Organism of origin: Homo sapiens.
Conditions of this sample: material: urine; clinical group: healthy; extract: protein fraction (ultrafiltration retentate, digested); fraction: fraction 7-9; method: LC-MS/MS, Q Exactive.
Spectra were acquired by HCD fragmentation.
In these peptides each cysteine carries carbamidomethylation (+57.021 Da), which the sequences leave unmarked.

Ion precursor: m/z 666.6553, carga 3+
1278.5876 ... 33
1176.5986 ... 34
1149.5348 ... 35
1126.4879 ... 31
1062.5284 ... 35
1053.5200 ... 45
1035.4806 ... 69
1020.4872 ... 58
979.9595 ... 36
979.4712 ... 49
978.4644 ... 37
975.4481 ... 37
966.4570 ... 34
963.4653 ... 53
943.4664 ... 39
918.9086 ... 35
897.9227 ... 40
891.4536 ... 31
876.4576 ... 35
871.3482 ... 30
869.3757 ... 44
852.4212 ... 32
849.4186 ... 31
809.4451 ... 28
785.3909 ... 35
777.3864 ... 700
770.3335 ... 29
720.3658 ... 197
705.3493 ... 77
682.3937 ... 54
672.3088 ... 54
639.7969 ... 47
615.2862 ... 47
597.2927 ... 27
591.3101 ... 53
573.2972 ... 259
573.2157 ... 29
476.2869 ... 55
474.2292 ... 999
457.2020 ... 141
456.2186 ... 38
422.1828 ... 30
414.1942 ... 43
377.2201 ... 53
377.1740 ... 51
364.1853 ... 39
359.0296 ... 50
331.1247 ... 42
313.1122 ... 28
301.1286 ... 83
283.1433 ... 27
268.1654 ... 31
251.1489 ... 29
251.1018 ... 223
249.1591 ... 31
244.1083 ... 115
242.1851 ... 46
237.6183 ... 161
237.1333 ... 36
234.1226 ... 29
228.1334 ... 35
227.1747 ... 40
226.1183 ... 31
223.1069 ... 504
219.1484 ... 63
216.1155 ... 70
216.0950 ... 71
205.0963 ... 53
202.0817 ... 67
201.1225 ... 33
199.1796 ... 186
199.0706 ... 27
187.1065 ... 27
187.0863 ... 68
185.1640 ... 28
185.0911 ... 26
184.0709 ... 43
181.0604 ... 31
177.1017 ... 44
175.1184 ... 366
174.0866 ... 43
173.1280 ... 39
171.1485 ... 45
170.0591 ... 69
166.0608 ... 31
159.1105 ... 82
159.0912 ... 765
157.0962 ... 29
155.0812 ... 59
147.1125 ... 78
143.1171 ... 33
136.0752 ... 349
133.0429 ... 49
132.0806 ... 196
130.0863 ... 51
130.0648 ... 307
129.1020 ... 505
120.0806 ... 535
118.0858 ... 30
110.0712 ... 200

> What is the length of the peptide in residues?
The peptide has 17 residues.

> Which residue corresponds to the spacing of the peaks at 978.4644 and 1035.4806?
The residue mass of glycine (G) is 57.0215, which matches the gap of 57.0162.

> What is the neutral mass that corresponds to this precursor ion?
Result 1996.944 Da; calc: (m/z − 1.00728) × 3.

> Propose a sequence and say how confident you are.
* SYLKNWGEGWGFVPSDR	99%

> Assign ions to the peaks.
175.1184: y1 | 377.1740: y3 | 474.2292: y4 | 237.6183: y4++ | 573.2972: y5 | 720.3658: y6 | 777.3864: y7 | 963.4653: y8 | 1020.4872: y9 | 1149.5348: y10 | 251.1018: b2 | 364.1853: b3 | 849.4186: b7 | 978.4644: b8 | 1035.4806: b9 | 1278.5876: b11 | 639.7969: b11++ | 456.2186: y4-H2O | 457.2020: y4-NH3 | 223.1069: a2 | 157.0962: internal-PS-CO | 177.1017: internal-GF-CO | 185.0911: internal-PS | 205.0963: internal-GF | 242.1851: internal-LK | 244.1083: internal-WG | 301.1286: internal-NW | 120.0806: imm(F) | 136.0752: imm(Y) | 159.0912: imm(W)

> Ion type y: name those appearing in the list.
y1, y3, y4, y5, y6, y7, y8, y9 and y10.

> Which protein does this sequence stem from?
Pancreatic alpha-amylase (AMY2A, P04746), residues 290 to 306.